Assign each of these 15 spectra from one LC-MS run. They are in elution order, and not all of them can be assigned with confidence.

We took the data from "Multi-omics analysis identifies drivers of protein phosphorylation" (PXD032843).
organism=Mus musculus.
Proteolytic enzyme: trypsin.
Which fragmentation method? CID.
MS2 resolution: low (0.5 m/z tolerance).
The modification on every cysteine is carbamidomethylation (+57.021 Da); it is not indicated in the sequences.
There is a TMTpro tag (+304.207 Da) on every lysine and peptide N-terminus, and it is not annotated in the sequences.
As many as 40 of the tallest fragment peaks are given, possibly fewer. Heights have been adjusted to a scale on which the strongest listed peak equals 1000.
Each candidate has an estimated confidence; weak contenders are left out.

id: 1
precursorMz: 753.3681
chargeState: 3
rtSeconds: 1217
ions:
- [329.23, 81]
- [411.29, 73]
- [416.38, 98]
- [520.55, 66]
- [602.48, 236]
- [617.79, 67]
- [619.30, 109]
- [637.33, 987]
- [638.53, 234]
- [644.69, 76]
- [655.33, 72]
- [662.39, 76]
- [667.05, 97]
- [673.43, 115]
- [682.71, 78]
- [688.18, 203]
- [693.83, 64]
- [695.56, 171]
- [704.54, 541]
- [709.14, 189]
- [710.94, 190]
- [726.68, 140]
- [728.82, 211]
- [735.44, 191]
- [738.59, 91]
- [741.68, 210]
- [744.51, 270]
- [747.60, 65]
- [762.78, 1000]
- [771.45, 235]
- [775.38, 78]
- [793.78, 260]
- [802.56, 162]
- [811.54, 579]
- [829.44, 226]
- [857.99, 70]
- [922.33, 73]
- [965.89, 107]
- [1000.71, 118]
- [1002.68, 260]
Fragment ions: 411.29: y3; 617.79: b8-H3PO4++; 619.30: y5-H2O; 637.33: y5; 667.05: b8++; 695.56: b15+++; 735.44: y6-NH3; 747.60: prec-H2O+++; 762.78: b11-H3PO4++; 802.56: b11-H2O++; 811.54: b11++
Top hit: RQS(ph)SLTFQSSDPEHVR
Reliability: 30%
Lower-ranked matches: RQSS(ph)LTFQSSDPEHVR - 20%; RQSSLTFQSS(ph)DPEHVR - 15%; RQSSLT(ph)FQSSDPEHVR - 15%

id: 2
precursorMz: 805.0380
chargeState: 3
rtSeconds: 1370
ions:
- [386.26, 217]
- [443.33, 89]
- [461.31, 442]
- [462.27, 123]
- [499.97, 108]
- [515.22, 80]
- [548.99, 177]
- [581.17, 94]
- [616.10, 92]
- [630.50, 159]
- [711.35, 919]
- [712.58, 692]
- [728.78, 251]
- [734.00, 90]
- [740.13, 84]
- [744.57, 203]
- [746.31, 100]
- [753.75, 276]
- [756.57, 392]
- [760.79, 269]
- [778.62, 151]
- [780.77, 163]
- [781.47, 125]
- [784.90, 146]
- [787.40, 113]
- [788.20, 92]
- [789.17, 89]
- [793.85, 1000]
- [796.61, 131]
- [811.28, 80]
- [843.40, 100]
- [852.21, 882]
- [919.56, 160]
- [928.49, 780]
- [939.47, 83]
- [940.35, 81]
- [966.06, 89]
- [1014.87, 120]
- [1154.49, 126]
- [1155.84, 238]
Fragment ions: 386.26: y3; 461.31: b2-H3PO4; 462.27: b2-H3PO4 M+1; 499.97: b7-H3PO4++; 515.22: y4; 548.99: b7++; 630.50: b8++; 711.35: y6; 728.78: b10-H2O++; 746.31: b5-H3PO4; 852.21: b12++; 939.47: y8; 1014.87: b15++; 1154.49: y10
Top hit: SS(ph)PSTDHYSQEVPVEPNR
Reliability: 70%
Lower-ranked matches: S(ph)SPSTDHYSQEVPVEPNR - 10%; SSPS(ph)TDHYSQEVPVEPNR - 10%; SSPST(ph)DHYSQEVPVEPNR - 5%

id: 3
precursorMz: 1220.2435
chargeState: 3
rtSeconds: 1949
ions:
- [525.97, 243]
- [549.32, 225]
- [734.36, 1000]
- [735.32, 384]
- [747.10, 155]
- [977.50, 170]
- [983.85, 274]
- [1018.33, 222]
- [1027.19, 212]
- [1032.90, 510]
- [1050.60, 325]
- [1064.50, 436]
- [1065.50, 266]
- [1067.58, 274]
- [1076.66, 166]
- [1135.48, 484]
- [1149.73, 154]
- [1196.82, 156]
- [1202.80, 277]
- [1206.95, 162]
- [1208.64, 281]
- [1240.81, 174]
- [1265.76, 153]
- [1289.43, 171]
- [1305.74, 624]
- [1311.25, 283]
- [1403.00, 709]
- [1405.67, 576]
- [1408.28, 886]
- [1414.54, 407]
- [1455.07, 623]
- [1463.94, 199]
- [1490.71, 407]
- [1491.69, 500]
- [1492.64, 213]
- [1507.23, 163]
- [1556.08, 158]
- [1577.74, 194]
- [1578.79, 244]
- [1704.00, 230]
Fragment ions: 525.97: b4-H3PO4++; 549.32: b2; 734.36: y8; 735.32: y8 M+1; 747.10: b8-H3PO4++; 977.50: y11; 1050.60: b4-H3PO4; 1064.50: y12; 1065.50: y12 M+1; 1414.54: b22-H3PO4++; 1490.71: y16; 1556.08: y28++; 1577.74: y17
Top hit: EDKS(ph)PSEESTTTTSPESISGSVPSSGSSGR
Reliability: 55%
Lower-ranked matches: EDKSPSEESTTTTS(ph)PESISGSVPSSGSSGR - 10%; EDKSPS(ph)EESTTTTSPESISGSVPSSGSSGR - 10%; EDKSPSEES(ph)TTTTSPESISGSVPSSGSSGR - 5%

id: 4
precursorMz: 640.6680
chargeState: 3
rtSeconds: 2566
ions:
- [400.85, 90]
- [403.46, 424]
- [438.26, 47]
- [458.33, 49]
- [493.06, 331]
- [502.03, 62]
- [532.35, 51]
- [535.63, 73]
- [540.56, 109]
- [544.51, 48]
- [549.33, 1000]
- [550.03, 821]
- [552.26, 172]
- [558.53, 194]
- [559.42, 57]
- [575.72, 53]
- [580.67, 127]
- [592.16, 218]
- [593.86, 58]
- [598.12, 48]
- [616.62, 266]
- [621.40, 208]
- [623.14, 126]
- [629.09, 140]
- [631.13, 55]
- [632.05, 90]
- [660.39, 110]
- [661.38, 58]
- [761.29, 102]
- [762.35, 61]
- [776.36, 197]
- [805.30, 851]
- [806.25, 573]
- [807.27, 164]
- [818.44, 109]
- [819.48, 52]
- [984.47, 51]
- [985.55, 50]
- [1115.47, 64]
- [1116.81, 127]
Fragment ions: 403.46: y7++; 493.06: b8-H2O++; 502.03: b8++; 549.33: b9-H2O++; 552.26: y10++; 558.53: b9++; 580.67: y11++; 660.39: b4; 661.38: b4 M+1; 761.29: b5; 762.35: b5 M+1; 805.30: y7; 806.25: y7 M+1; 818.44: b6; 819.48: b6 M+1; 984.47: b8-H2O; 1115.47: b9
Top hit: GQGLTGPSLPPGT(ph)PTR
Reliability: 60%
Lower-ranked matches: GQGLTGPSLPPGTPT(ph)R - 30%

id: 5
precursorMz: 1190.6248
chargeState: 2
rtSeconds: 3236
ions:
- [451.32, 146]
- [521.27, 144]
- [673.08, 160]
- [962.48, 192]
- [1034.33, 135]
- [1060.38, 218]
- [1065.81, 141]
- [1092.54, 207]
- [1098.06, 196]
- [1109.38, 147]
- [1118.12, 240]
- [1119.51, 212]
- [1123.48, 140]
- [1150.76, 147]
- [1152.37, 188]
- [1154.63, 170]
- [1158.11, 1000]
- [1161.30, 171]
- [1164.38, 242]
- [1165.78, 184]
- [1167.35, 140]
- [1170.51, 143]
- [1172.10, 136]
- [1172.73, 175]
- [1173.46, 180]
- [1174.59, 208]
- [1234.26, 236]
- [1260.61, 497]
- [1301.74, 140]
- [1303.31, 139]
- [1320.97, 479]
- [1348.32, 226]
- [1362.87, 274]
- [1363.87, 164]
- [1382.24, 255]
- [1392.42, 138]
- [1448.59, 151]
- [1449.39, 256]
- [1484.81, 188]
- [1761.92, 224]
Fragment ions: 451.32: y1; 521.27: b2-H3PO4; 673.08: b9-H3PO4++; 962.48: b6-H3PO4; 1060.38: b6; 1164.38: y8; 1320.97: y9; 1761.92: y13
Top hit: FS(ph)PTQDRPESSTVLK
Reliability: 90%
Modifications: phosphorylation on S2; Elemental formula: C89[13C]14H169N22[15N]4O35P; Share of listed intensity explained: 21%

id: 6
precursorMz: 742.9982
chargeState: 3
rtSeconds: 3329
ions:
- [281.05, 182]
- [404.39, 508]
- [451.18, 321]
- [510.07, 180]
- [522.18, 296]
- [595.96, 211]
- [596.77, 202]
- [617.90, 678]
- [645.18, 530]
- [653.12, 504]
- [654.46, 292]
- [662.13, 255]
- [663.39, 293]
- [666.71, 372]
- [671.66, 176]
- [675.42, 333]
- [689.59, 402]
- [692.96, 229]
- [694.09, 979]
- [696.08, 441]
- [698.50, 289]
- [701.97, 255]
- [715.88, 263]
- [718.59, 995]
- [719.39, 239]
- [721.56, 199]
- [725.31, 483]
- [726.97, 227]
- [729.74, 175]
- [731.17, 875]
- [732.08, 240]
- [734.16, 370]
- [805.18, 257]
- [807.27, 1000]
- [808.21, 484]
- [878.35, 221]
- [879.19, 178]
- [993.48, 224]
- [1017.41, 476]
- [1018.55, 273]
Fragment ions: 404.39: y7++; 451.18: y3; 522.18: y4; 617.90: b8++; 653.12: y5; 662.13: b10-H3PO4++; 675.42: b9++; 701.97: b10-H2O++; 807.27: y7; 808.21: y7 M+1; 878.35: y8; 993.48: y9
Top hit: TQS(ph)GNFNTDAPGMAEFR
Reliability: 55%
Lower-ranked matches: T(ph)QSGNFNTDAPGMAEFR - 25%; TQSGNFNT(ph)DAPGMAEFR - 10%

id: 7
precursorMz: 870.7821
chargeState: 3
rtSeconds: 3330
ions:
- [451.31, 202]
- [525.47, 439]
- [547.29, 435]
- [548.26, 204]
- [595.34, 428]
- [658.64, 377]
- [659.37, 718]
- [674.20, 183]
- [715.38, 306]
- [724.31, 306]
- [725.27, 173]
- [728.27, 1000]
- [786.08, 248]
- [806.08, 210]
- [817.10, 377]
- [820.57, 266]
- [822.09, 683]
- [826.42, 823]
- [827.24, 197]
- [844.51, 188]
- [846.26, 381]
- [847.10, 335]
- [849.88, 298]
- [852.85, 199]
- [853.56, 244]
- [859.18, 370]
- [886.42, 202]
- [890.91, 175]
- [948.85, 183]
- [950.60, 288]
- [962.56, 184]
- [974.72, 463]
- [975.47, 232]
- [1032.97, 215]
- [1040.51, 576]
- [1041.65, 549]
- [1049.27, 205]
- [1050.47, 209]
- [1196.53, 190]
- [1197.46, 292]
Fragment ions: 451.31: y1; 525.47: y7++; 547.29: b2; 548.26: b2 M+1; 595.34: y3; 658.64: y10++; 715.38: b4; 724.31: y4; 725.27: y4 M+1; 786.08: y12++; 826.42: b14-H3PO4++; 890.91: y14-H2O++; 948.85: y15++; 962.56: y6; 1032.97: y17++; 1040.51: b7; 1196.53: b9-H3PO4
Top hit: LEPAPLDSS(ph)PAVSTHEGSK
Reliability: 80%
Lower-ranked matches: LEPAPLDS(ph)SPAVSTHEGSK - 20%

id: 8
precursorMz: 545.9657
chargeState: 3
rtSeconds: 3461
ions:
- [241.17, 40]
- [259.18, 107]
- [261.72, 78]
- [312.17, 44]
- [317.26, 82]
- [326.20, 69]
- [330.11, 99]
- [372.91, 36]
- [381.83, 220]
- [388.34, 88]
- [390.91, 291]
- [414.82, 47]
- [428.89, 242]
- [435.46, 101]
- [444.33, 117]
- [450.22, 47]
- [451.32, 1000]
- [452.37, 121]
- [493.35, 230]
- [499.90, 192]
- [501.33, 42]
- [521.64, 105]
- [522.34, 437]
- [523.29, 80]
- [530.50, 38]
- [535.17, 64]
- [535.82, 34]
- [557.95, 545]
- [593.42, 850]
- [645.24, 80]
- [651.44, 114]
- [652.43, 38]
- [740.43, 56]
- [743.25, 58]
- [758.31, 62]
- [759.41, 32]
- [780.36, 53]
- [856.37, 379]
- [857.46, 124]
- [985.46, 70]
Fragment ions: 261.72: y2++; 326.20: y3++; 381.83: y4-H2O++; 390.91: y4++; 428.89: b5++; 444.33: b6-H3PO4++; 451.32: y1; 452.37: y1 M+1; 493.35: b6++; 522.34: y2; 523.29: y2 M+1; 557.95: b7++; 593.42: b8++; 651.44: y3; 652.43: y3 M+1; 743.25: b4; 780.36: y4; 856.37: b5; 857.46: b5 M+1; 985.46: b6
Top hit: ASS(ph)LIEEAK
Reliability: 55%
Lower-ranked matches: AS(ph)SLIEEAK - 40%

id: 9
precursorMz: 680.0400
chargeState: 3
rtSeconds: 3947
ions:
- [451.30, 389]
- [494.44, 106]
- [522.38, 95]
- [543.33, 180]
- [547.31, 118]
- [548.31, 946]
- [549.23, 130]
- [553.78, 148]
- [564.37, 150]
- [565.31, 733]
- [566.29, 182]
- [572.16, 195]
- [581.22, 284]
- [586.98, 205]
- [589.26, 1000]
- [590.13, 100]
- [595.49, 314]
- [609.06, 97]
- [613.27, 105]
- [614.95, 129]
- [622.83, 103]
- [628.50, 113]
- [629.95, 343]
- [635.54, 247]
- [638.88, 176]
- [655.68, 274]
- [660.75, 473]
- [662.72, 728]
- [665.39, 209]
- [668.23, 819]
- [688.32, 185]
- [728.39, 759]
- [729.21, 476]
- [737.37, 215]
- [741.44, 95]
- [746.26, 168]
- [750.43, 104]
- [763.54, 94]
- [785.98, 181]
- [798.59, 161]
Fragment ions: 451.30: y1; 494.44: b8-H3PO4++; 543.33: b8++; 547.31: y2-H2O; 565.31: y2; 566.29: y2 M+1; 586.98: b9++; 728.39: b12-H2O++; 737.37: b12++
Top hit: AIS(ph)TGSLASSTINK
Reliability: 25%
Lower-ranked matches: AISTGS(ph)LASSTINK - 20%; AIST(ph)GSLASSTINK - 10%

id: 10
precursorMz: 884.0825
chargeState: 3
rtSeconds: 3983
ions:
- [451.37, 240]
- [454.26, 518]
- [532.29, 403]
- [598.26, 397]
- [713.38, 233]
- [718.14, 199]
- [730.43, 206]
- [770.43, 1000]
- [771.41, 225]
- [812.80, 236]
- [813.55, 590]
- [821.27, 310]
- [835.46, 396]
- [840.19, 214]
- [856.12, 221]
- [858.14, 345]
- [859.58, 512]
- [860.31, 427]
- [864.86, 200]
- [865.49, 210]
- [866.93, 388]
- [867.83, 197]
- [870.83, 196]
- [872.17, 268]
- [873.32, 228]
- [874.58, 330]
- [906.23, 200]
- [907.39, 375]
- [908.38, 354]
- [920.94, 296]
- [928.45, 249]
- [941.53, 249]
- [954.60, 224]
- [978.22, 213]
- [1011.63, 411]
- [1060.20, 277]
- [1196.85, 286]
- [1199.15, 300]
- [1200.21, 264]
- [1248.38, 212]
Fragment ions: 451.37: y1; 454.26: y5++; 532.29: b2; 598.26: y2; 713.38: y3; 770.43: y4; 771.41: y4 M+1; 812.80: y11++; 870.83: y12++; 872.17: b12++; 907.39: y5; 928.45: b6-H3PO4; 978.22: b15-H3PO4++; 1011.63: y14++; 1060.20: y15++
Top hit: NLPDS(ph)DSEECLVHGDFK
Reliability: 90%
Lower-ranked matches: NLPDSDS(ph)EECLVHGDFK - 10%
Modifications: phosphorylation on S5; Elemental formula: C98[13C]14H175N24[15N]4O41PS; Share of listed intensity explained: 42%

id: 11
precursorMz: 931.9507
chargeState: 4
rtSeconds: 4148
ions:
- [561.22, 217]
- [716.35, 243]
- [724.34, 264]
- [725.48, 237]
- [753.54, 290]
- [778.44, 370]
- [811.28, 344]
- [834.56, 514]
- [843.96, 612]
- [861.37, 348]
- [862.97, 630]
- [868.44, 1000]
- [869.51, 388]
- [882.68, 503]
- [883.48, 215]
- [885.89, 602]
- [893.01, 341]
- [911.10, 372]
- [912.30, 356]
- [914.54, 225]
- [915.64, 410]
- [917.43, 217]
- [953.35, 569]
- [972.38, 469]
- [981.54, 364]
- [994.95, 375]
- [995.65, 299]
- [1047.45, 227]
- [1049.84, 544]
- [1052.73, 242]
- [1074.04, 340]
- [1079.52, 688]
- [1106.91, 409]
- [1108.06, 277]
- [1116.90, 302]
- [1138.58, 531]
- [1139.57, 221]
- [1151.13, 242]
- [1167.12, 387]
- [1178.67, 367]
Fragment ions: 561.22: y5; 716.35: b18+++ or y15-H2O++; 724.34: y6; 811.28: y7; 843.96: b22+++; 862.97: b23+++; 868.44: y8; 869.51: y8 M+1; 915.64: b25+++; 953.35: b26+++; 972.38: b27+++; 981.54: y9; 1052.73: y10 or b6; 1074.04: b18++; 1138.58: b19++; 1167.12: b20++
Top hit: SHS(ph)LSRPGPAEGEAEGEAEGPVGSALGSYATLTR
Reliability: 35%
Lower-ranked matches: SHSLS(ph)RPGPAEGEAEGEAEGPVGSALGSYATLTR - 30%; S(ph)HSLSRPGPAEGEAEGEAEGPVGSALGSYATLTR - 15%; SHSLSRPGPAEGEAEGEAEGPVGS(ph)ALGSYATLTR - 10%

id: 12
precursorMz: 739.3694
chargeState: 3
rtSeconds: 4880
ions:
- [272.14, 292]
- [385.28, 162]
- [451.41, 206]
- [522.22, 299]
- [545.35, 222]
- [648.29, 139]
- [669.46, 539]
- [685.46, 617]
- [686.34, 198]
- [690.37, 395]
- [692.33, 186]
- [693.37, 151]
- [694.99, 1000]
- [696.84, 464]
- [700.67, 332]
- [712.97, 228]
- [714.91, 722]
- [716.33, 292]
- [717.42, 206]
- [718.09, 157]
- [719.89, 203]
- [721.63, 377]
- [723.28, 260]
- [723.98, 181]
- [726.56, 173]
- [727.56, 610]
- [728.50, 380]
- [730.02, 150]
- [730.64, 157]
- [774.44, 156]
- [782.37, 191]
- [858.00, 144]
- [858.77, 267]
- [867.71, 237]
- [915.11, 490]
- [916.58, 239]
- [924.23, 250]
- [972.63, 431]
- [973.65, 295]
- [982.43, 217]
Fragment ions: 272.14: y2; 385.28: y3; 522.22: y4; 669.46: y5; 718.09: b10++; 774.44: b11++; 782.37: y6; 867.71: b13-H3PO4++; 916.58: b13++; 924.23: b14-H3PO4++; 972.63: b15-H3PO4++
Top hit: LSSTSS(ph)EETQLFHIPR
Reliability: 35%
Lower-ranked matches: LSSTS(ph)SEETQLFHIPR - 25%; LSSTSSEET(ph)QLFHIPR - 20%; LSS(ph)TSSEETQLFHIPR - 5%

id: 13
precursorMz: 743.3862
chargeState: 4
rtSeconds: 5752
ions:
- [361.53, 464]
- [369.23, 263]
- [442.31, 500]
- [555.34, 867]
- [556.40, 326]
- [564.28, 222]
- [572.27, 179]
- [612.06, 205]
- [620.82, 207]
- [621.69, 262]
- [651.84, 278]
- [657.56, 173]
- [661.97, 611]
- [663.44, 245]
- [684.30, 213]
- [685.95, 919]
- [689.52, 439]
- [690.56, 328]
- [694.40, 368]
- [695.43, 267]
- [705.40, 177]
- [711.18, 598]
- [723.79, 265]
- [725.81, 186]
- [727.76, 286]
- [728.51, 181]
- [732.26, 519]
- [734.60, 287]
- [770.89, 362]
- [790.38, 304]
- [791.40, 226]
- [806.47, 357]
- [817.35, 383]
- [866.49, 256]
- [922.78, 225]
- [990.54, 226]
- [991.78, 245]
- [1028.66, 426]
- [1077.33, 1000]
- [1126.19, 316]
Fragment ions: 361.53: b4-H3PO4++; 369.23: y3; 442.31: b1; 555.34: b2; 556.40: b2 M+1; 564.28: y11++ or b7++; 612.06: y12-H2O++; 620.82: y12++; 657.56: b15-H3PO4+++; 685.95: y19+++; 727.76: b16+++; 790.38: y8; 817.35: b12-H3PO4++; 922.78: b13++ or y17++; 990.54: y10
Top hit: HLPS(ph)PPLTQEMDLHSIAGPPVPPR
Reliability: 95%
Lower-ranked matches: HLPSPPLT(ph)QEMDLHSIAGPPVPPR - 5%
Modifications: phosphorylation on S4; Elemental formula: C124[13C]7H210N33[15N]2O39PS; Share of listed intensity explained: 39%

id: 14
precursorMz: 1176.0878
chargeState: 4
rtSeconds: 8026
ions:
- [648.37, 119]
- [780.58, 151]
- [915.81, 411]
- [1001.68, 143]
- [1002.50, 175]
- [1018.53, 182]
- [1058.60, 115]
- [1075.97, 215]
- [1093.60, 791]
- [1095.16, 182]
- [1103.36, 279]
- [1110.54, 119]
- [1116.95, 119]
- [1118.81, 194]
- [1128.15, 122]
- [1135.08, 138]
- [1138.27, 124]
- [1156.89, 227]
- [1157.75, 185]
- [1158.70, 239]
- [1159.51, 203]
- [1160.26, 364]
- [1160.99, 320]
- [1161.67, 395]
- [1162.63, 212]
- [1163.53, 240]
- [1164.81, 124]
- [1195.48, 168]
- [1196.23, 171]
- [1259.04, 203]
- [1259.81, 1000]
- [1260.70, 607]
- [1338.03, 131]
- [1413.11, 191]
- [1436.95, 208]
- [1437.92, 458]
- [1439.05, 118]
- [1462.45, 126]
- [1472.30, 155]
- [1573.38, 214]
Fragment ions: 915.81: y17++; 1018.53: b15++; 1103.36: b17++; 1163.53: y10-NH3; 1195.48: b19++; 1259.04: b20++; 1436.95: b23++
Top hit: QLTACPELPHNVQEILGLAQPEEPSSPSPPVSPM(ox)PLS(ph)PTR
Reliability: 40%
Lower-ranked matches: QLTACPELPHNVQEILGLAQPEEPSSPSPPVS(ph)PM(ox)PLSPTR - 5%

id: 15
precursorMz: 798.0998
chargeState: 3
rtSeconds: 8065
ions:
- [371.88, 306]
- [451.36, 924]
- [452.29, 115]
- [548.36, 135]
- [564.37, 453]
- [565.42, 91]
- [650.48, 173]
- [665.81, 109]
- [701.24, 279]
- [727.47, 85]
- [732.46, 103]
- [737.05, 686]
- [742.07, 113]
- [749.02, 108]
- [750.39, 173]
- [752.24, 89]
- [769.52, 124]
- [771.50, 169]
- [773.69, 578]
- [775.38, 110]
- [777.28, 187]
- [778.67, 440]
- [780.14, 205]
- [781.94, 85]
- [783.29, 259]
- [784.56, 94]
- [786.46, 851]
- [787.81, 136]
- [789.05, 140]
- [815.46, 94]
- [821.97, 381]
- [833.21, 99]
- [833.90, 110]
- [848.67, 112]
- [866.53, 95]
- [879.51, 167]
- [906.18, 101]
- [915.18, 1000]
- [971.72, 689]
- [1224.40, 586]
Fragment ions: 451.36: y1; 452.29: y1 M+1; 564.37: y2; 565.42: y2 M+1; 665.81: b9++; 732.46: y4-H2O; 737.05: b11++; 750.39: y4; 786.46: b12++; 821.97: b13++; 879.51: b14++; 906.18: b15-H2O++; 915.18: b15++; 971.72: b16++
Top hit: VLS(ph)TSTDLEAAVADALK
Reliability: 30%
Lower-ranked matches: VLSTS(ph)TDLEAAVADALK - 25%; VLSTST(ph)DLEAAVADALK - 15%; VLST(ph)STDLEAAVADALK - 15%